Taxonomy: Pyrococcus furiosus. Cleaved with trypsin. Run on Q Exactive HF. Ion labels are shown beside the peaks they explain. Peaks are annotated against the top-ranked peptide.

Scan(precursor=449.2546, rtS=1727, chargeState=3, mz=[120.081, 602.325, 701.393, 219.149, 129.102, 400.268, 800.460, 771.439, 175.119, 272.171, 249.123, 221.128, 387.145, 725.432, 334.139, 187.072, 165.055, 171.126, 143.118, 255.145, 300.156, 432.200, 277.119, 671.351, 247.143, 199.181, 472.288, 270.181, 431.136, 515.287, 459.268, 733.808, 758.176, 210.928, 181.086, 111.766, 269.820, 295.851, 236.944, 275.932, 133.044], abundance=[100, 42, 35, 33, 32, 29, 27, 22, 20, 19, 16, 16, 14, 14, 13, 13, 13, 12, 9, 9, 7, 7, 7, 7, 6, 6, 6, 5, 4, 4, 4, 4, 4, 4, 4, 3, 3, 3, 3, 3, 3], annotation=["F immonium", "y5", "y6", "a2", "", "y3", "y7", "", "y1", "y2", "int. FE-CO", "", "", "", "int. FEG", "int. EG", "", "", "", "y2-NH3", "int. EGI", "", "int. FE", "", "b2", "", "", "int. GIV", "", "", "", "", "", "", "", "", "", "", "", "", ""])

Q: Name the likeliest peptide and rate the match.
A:
#1 VFEGIVVSDKPR (0.99)